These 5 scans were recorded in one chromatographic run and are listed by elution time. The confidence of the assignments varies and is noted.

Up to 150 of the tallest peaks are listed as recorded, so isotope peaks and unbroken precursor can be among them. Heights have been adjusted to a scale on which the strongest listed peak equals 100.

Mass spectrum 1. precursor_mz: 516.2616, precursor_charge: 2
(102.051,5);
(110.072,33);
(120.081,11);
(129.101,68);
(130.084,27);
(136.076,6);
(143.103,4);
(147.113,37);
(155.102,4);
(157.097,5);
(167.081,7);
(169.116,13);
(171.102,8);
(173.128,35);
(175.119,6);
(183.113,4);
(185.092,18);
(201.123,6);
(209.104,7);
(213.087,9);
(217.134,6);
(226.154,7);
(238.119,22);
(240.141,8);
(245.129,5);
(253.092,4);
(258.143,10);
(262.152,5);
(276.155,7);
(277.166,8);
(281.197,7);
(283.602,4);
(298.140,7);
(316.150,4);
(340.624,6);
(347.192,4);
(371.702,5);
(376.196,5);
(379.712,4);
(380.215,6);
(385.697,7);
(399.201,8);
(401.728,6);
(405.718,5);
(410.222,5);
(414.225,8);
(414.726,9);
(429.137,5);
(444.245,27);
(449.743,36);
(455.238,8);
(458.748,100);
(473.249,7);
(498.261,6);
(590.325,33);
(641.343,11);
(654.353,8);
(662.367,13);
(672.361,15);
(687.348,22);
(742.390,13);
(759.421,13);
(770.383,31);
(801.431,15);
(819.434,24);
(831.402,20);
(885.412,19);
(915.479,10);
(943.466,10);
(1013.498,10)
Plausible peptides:
- TVDFAVHDK (99%)
Chemical formula: C46H70N12O15
Share of listed intensity explained: 37%
Residues the ladder does not order: T1-V2, F4-A5
Matched peaks:
110.072 → imm(H)
120.081 → imm(F)
129.101 → y1-18
130.084 → y1-17
147.113 → y1
173.128 → a2
183.113 → b2-18
201.123 → b2
276.155 → y5-18(2+)
298.140 → b3-18
316.150 → b3
385.697 → b7(2+)
399.201 → y3
455.238 → internal FAVH
498.261 → y4
742.390 → a7
770.383 → b7
831.402 → y7
885.412 → b8

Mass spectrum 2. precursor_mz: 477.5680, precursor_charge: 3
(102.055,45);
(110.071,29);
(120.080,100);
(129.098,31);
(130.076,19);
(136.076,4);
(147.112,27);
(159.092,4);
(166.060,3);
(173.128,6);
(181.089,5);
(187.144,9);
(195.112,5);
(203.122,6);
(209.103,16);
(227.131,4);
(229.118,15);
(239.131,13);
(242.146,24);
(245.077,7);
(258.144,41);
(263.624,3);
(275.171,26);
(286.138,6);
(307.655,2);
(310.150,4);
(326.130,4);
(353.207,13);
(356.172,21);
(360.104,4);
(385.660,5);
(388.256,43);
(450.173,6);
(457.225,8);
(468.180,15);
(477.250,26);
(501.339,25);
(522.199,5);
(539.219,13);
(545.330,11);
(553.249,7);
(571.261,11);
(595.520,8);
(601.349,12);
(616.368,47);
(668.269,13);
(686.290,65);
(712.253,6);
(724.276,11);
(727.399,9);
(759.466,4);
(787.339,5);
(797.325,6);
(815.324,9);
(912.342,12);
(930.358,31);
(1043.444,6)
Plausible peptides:
- FAHTNDEDLLQK (99%)
Chemical formula: C62H95N17O22
Share of listed intensity explained: 68%
Residues the ladder does not order: F1-H3
Matched peaks:
102.055 → imm(E)
110.071 → imm(H)
120.080 → imm(F)
147.112 → y1
209.103 → internal AH
229.118 → internal DL
245.077 → internal DE
258.144 → y2-17
275.171 → y2
286.138 → b5(2+)
310.150 → internal AHT
356.172 → b3
360.104 → internal DED
388.256 → y3
457.225 → b4
501.339 → y4
553.249 → b5-18
571.261 → b5
616.368 → y5
686.290 → b6
727.399 → y6-18
787.339 → a7
797.325 → b7-18
815.324 → b7
912.342 → b8-18
930.358 → b8
1043.444 → b9

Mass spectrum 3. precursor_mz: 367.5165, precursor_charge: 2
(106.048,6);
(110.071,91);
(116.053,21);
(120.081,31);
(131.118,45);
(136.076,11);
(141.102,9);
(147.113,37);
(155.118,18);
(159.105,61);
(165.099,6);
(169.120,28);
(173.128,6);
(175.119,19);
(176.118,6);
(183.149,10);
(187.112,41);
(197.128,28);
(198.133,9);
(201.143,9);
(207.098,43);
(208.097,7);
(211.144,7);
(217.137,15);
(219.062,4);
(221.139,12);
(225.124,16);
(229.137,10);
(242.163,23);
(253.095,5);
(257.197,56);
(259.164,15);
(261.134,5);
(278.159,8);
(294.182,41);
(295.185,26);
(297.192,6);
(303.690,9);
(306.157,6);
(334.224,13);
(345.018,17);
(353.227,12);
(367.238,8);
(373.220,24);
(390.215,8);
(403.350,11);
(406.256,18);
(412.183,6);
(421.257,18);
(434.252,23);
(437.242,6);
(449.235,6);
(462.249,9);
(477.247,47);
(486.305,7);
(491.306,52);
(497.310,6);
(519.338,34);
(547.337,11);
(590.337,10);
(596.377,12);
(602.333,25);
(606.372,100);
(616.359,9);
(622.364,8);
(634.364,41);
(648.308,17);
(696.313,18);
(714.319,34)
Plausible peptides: unidentified

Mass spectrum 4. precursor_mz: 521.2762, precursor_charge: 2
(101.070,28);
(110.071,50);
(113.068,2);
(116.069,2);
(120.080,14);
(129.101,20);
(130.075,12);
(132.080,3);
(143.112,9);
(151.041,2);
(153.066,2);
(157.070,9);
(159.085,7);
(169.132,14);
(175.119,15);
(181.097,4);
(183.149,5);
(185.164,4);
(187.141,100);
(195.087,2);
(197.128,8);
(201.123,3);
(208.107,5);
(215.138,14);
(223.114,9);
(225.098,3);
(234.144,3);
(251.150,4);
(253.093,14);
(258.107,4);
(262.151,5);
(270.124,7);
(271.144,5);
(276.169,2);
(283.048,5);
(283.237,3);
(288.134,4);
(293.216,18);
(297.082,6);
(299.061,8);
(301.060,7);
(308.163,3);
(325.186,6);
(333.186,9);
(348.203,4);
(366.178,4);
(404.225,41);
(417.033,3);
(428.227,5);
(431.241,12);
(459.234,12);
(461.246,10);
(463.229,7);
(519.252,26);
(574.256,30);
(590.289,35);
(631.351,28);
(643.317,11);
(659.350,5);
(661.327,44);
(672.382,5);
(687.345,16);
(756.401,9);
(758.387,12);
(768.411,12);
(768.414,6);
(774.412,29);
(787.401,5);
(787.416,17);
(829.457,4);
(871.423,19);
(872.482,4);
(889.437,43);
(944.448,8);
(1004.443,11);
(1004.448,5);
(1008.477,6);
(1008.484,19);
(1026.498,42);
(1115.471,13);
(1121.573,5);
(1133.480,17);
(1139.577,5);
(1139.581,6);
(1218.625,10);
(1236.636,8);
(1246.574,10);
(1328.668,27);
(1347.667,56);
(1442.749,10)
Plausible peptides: not identified

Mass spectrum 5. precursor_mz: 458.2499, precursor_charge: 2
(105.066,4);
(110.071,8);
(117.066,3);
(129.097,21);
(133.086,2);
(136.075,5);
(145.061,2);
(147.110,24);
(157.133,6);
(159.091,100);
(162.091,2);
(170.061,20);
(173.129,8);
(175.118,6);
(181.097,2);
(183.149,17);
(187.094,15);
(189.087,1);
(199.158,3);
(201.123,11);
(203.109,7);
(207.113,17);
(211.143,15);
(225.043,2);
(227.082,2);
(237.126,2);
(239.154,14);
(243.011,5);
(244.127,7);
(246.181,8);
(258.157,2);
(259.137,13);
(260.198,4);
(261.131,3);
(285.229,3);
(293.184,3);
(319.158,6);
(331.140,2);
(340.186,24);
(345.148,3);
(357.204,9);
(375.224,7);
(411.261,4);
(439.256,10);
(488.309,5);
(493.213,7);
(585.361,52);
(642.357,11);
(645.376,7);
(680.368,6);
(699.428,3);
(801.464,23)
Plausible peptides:
- SGWPLEVK (99%)
Chemical formula: C43H66N10O12
Share of listed intensity explained: 39%
Residues the ladder does not order: S1-G2, V7-K8
Matched peaks:
117.066 → a2
145.061 → b2
159.091 → imm(W)
246.181 → y2
293.184 → y5(2+)
331.140 → b3
340.186 → internal PLE
375.224 → y3
439.256 → internal PLEV
488.309 → y4
585.361 → y5

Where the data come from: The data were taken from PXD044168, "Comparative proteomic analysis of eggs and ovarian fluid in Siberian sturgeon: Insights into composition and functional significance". Origin (species): Acipenser baerii. Egg proteins extracted in urea/CHAPS lysis buffer; FASP digestion with TCEP/MMTS and trypsin; Evosep One 88 min gradient on C18 AQ column; Orbitrap Exploris 480 data-dependent acquisition, top 40, HCD NCE 30%. Enzymatic digestion was performed using trypsin. Spectra were acquired on Orbitrap Exploris 480.